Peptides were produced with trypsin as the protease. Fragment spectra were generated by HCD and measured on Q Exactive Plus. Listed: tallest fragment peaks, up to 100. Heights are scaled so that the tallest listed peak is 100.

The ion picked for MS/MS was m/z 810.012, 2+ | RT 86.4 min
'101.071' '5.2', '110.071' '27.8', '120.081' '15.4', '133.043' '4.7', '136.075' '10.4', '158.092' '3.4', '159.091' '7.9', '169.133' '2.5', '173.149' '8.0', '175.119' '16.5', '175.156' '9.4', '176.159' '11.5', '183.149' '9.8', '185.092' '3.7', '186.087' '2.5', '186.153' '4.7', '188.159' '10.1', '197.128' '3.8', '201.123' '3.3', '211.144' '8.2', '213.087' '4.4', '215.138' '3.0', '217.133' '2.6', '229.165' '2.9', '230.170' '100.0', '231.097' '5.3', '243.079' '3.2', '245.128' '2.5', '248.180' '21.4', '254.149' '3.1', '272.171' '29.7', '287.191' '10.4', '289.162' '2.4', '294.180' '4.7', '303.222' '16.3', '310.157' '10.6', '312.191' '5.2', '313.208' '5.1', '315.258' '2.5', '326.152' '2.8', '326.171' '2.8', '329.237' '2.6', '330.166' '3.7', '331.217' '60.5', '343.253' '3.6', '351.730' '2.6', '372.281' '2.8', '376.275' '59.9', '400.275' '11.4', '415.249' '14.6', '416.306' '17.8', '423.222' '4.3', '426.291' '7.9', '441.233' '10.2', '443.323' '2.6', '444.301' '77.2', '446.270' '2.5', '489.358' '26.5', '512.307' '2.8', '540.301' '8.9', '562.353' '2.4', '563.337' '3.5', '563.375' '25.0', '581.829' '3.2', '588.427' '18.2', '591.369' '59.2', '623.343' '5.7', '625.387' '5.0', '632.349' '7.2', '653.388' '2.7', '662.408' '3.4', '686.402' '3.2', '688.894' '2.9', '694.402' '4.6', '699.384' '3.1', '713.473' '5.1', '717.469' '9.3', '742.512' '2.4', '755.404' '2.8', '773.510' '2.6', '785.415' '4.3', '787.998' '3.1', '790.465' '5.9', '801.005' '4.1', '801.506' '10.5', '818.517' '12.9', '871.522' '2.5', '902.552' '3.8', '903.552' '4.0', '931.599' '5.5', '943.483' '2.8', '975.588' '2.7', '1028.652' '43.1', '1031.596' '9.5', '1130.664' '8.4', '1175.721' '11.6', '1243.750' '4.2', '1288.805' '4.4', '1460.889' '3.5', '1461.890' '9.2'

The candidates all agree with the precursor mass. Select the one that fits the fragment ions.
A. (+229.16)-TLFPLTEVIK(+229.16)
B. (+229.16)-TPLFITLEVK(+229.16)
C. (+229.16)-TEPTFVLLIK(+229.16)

(+229.16)-TLFPLTEVIK(+229.16), option A. Matched b and y ions: 17 for A, 9 for B and 6 for C.

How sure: high
Identified fragments:
mz,ion
120.081,immonium F
183.149,internal PL-CO
197.128,internal LT-H2O
211.144,internal PL
213.087,internal TE-H2O
215.138,internal LT
217.133,internal FP-CO
230.170,tag ion
231.097,internal TE
245.128,internal FP
294.180,internal PLT-H2O
303.222,a(1)
312.191,internal PLT
330.166,internal TEV
331.217,b(1)
376.275,y(1)
416.306,a(2)
426.291,b(2)-H2O
441.233,internal PLTE
444.301,b(2)
489.358,y(2)
540.301,internal PLTEV
563.375,a(3)
588.427,y(3)
591.369,b(3)
653.388,internal PLTEVI
717.469,y(4)
773.510,a(5)
801.005,precursor-H2O^2+
801.506,b(5)
818.517,y(5)
902.552,b(6)
903.552,b(6) isotope
931.599,y(6)
1028.652,y(7)
1031.596,b(7)
1130.664,b(8)
1175.721,y(8)
1243.750,b(9)
1288.805,y(9)